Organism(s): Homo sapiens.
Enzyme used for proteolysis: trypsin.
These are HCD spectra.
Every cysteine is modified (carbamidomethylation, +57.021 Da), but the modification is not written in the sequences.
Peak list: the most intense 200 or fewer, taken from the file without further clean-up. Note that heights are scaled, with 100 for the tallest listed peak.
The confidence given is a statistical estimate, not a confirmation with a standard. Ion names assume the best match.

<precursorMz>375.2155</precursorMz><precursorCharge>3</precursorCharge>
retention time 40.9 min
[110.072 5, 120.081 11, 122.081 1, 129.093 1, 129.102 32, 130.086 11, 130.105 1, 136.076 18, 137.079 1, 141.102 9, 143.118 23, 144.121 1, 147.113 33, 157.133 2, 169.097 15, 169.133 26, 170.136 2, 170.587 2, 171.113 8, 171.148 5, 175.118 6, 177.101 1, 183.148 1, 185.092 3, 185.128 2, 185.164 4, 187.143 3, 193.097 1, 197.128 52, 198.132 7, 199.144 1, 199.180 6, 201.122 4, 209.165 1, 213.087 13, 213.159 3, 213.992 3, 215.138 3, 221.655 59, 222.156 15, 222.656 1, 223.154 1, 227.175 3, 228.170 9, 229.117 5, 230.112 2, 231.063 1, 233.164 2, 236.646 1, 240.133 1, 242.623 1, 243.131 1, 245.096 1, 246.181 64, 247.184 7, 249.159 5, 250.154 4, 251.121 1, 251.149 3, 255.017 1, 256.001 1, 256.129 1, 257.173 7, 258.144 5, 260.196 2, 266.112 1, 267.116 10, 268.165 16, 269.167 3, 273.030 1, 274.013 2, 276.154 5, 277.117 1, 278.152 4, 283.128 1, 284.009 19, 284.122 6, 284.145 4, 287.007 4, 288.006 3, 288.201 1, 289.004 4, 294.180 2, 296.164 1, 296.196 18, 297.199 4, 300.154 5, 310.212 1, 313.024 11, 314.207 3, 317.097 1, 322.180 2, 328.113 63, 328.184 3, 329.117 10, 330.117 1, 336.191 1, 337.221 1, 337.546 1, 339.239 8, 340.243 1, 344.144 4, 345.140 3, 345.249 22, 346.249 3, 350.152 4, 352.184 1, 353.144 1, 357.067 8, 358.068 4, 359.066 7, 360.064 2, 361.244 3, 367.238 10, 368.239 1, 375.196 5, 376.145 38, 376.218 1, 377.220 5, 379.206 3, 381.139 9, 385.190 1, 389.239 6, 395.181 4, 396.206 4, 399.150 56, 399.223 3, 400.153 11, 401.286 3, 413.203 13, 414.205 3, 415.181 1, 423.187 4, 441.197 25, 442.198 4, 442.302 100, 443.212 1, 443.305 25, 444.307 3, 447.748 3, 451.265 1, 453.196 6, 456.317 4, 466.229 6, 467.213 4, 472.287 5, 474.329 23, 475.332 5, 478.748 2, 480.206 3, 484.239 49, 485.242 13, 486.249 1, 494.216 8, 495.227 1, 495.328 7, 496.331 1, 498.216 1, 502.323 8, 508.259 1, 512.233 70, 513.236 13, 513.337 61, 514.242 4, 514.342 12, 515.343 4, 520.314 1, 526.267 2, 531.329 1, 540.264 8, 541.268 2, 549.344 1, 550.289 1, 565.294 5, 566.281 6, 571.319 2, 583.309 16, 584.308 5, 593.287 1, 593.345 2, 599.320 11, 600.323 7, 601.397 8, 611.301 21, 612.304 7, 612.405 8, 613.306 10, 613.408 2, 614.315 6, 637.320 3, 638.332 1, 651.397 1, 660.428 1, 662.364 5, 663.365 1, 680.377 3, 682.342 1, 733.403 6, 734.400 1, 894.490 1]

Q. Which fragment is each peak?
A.
147.113 → y1 +K
246.181 → y2 +V
345.249 → y3 +V
442.302 → y4 +P
221.655 → y4^2
513.337 → y5 +A
257.173 → y5^2
612.405 → y6 +V
169.097 → b2 +AP
284.122 → b3 +D
399.150 → b4 +D
512.233 → b5 +L
611.301 → b6 +V
682.342 → b7 +A
129.102 → y1-18
130.086 → y1-17
228.170 → y2-18
266.112 → b3-18
381.139 → b4-18
593.287 → b6-18
141.102 → a2
256.129 → a3
484.239 → a5
583.309 → a6
143.118 → VA-28 internal
169.133 → PV-28 internal
171.113 → VA internal
171.148 → VV-28 internal
185.092 → PD-28 internal
185.164 → LV-28 internal
197.128 → PV internal
199.144 → VV internal
201.122 → DL-28 internal
213.087 → PD internal
213.159 → LV internal
229.117 → DL internal
231.063 → DD internal
268.165 → VAP internal
296.196 → PVV internal
328.113 → PDD internal
328.184 → DLV internal
344.144 → DDL internal
399.223 → DLVA internal
441.197 → PDDL internal
443.212 → DDLV internal
540.264 → PDDLV internal
130.105 → y1-18 iso1
144.121 → VA-28 internal iso1
170.136 → PV-28 internal iso1
198.132 → PV internal iso1
222.156 → y4^2 iso1
222.656 → y4^2 iso2
247.184 → y2 iso1
269.167 → VAP internal iso1
297.199 → PVV internal iso1
329.117 → PDD internal iso1
330.117 → PDD internal iso2
346.249 → y3 iso1
400.153 → b4 iso1
442.198 → PDDL internal iso1
443.305 → y4 iso1
444.307 → y4 iso2
485.242 → a5 iso1
486.249 → a5 iso2
513.236 → b5 iso1
514.242 → b5 iso2
514.342 → y5 iso1
515.343 → y5 iso2
541.268 → PDDLV internal iso1
584.308 → a6 iso1
612.304 → b6 iso1
613.408 → y6 iso1

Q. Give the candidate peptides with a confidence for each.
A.
1. APDDLVAPVVK - 99%

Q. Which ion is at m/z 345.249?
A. mz=345.249; ion=y3; description=the last 3 residues (VVK), charge 1+

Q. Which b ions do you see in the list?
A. b2, b3, b4, b5, b6 and b7.

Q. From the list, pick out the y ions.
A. y1, y2, y3, y4, y5 and y6.

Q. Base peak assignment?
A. That peak, m/z 442.302, is y4: the last 4 residues (PVVK), charge 1+.